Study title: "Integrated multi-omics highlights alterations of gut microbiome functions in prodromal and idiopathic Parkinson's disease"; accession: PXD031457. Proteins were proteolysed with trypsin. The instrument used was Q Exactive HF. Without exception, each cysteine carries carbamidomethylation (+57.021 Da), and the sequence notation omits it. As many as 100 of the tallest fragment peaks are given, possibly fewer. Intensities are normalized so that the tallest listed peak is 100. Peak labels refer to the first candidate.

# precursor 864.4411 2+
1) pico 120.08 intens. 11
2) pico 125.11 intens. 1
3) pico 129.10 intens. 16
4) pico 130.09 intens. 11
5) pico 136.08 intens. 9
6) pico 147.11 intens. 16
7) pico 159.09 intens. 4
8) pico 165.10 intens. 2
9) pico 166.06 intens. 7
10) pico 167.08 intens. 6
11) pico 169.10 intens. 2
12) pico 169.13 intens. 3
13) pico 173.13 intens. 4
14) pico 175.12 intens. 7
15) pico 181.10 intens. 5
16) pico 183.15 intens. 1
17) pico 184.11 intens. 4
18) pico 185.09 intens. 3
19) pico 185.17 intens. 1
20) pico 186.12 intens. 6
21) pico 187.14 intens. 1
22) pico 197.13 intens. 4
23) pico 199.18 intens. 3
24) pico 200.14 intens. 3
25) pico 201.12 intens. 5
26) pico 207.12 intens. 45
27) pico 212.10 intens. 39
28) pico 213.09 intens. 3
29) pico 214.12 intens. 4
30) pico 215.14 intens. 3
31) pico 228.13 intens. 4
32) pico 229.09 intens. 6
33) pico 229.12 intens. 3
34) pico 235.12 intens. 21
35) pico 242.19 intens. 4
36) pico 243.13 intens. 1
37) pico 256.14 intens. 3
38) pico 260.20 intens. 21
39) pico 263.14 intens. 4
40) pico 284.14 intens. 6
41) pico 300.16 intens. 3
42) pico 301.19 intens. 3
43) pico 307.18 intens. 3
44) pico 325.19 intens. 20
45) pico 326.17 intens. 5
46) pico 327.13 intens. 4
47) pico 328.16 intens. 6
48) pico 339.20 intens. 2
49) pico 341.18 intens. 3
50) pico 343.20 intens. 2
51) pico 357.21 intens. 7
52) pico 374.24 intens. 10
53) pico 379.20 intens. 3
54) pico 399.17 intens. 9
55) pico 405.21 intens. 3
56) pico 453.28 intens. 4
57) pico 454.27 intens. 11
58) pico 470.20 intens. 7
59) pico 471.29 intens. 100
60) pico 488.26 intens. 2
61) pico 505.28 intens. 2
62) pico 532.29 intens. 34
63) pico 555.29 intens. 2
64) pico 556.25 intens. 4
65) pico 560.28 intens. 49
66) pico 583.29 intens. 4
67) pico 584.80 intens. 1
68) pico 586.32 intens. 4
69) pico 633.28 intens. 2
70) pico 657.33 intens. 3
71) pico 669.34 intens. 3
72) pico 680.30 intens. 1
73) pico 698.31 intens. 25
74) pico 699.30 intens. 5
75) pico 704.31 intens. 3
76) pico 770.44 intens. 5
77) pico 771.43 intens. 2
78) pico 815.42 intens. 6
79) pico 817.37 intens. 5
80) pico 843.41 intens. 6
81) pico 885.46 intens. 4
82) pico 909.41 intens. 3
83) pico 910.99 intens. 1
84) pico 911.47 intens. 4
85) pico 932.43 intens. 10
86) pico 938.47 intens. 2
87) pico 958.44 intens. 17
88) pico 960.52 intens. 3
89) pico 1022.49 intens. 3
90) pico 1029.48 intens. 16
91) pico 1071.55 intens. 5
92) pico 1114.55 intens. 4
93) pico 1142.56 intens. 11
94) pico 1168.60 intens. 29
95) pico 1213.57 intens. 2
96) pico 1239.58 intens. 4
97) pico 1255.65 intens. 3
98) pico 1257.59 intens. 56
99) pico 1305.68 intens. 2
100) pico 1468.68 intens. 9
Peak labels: 147.11 = y1; 260.20 = y2; 374.24 = y3; 471.29 = y4; 586.32 = y5; 770.44 = y7; 885.46 = y8; 1071.55 = y9; 1168.60 = y10; 584.80 = y10^2; 326.17 = b3; 560.28 = b5; 657.33 = b6; 843.41 = b7; 958.44 = b8; 1029.48 = b9; 1142.56 = b10; 1257.59 = b11; 1468.68 = b13; 129.10 = y1-H2O; 130.09 = y1-NH3; 242.19 = y2-H2O; 357.21 = y3-NH3; 453.28 = y4-H2O; 454.27 = y4-NH3; 405.21 = b4-H2O; 1239.58 = b11-H2O; 197.13 = a2; 532.29 = a5; 815.42 = a7; 184.11 = int. PN-CO; 185.09 = int. DP-CO; 187.14 = int. LT-CO; 200.14 = int. NL-CO; 201.12 = int. LD-CO; 207.12 = int. PH-CO; 212.10 = int. PN; 213.09 = int. DP; 215.14 = int. LT; 228.13 = int. NL; 229.12 = int. LD; 235.12 = int. PH; 256.14 = int. PW-CO; 284.14 = int. PW; 300.16 = int. DAL; 325.19 = int. PNL; 327.13 = int. DPN; 399.17 = int. PWD; 470.20 = int. PWDA; 583.29 = int. PWDAL; 633.28 = int. PHPWD; 698.31 = int. PWDALD; 704.31 = int. PHPWDA; 159.09 = immonium W
Potential peptides:
1. [-17.0265]-QLTPHPWDALDPNLK 99%
Modified residues: cyclisation to pyroglutamate on the N-terminus
Cleavages seen: 11 of 14
Neutral mass: 1726.868 Da